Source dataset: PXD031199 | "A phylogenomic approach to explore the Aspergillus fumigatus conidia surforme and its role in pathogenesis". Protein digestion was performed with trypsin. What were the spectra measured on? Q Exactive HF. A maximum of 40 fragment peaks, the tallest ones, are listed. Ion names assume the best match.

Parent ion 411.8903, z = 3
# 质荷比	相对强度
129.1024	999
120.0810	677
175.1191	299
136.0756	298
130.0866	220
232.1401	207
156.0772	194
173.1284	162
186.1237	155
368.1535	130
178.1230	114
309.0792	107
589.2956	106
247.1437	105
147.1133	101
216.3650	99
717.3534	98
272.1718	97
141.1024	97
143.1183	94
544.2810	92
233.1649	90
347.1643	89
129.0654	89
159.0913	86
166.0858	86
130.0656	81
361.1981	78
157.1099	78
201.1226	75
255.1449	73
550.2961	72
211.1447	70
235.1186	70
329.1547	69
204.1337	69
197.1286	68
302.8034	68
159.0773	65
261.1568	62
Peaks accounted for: 175.1191 -> y1 +R, 232.1401 -> y2 +G, 347.1643 -> y3 +D, 589.2956 -> y5 +LE, 717.3534 -> y6 +Q, 261.1568 -> b2 +IF, 157.1099 -> y1-H2O, 329.1547 -> y3-H2O, 233.1649 -> a2, 120.0810 -> F immonium
Top candidate: IFAGKQLEDGR
Match confidence: 99%
Monoisotopic mass: 1232.6513 Da
Precursor mass error: -1.8 ppm
Bond coverage: 6 of 10
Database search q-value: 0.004